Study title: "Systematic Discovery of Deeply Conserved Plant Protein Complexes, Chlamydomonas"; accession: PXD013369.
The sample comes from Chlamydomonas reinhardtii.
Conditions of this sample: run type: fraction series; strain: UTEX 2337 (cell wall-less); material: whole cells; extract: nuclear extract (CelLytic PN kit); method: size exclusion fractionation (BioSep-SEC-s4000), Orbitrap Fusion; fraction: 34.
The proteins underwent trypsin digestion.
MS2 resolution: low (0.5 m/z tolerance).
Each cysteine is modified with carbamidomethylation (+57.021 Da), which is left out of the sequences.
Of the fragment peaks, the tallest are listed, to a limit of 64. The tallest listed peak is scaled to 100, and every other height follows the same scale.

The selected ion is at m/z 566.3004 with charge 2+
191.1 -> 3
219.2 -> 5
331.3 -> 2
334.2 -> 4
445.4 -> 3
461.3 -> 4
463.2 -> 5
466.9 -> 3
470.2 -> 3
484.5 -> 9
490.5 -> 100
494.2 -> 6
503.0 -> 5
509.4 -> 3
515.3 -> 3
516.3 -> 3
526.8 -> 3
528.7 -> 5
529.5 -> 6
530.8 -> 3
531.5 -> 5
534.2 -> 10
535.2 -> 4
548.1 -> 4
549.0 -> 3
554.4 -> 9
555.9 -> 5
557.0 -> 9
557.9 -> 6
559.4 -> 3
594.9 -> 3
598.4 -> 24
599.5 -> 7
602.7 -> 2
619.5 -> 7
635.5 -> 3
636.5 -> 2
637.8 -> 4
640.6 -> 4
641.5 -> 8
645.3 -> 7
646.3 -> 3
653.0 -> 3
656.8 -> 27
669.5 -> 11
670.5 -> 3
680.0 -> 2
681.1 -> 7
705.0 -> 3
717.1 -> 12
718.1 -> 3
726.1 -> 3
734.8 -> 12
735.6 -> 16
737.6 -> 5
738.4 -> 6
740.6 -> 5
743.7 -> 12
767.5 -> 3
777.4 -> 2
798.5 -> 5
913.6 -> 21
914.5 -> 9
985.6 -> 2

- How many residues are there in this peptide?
  Peptide length = 11 residues.

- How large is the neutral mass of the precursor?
  Applying (m/z − 1.00728) × 2 yields 1130.586 Da.

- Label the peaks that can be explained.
  598.4: y6
913.6: y9
669.5: y7
534.2: b5
914.5: y9 isotope
599.5: y6 isotope
463.2: b4
219.2: b2
798.5: y8
334.2: b3
535.2: b5 isotope
191.1: a2
516.3: b5-H2O
331.3: y3
985.6: b10

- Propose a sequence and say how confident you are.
  FADEAPGLALK
Certainty: 99%

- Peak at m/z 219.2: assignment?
  For m/z 219.2, the assignment is b2: the first 2 residues (FA), charge 1+.

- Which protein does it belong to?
  peptidylprolyl isomerase (CHLRE_01g037400v5, A0A2K3E769), residues 90 to 100.

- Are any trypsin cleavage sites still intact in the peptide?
  There are none.